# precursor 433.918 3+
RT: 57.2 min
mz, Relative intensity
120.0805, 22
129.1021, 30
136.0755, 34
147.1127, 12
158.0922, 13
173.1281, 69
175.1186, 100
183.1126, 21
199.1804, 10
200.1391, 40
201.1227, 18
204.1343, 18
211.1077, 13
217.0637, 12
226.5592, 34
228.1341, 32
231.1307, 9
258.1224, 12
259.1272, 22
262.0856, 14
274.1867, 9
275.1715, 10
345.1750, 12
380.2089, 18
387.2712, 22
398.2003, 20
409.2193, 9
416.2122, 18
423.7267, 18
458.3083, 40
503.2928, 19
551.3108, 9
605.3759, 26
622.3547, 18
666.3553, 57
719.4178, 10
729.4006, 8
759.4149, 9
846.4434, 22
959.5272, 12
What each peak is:
147.1127 y1 +K
204.1343 y2 +G
275.1715 y3 +A
622.3547 y6 +ALY
759.4149 y7 +H
380.2089 y7^2
846.4434 y8 +S
423.7267 y8^2
959.5272 y9 +L
228.1341 b2 +LN
129.1021 y1-18
211.1077 b2-17
200.1391 a2
409.2193 LSHA internal
136.0755 Y immonium
Potential peptides: {"LNILSHALYAGK": "99%"}
Mods: none
Calculated monoisotopic mass: 1298.7347 Da
Bonds covered: 8 of 11
Taxon: Fervidobacterium pennivorans
Measured neutral mass: 1298.732 Da
Order not fixed by the main ion series: L1-N2, A7-Y9

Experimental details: Sample source (organism): Fervidobacterium pennivorans DSM 9078. Experimental condition: strain: DSM 9078; genome: CP003260. Proteolytic enzyme: trypsin. Instrument used: Orbitrap Exploris 480.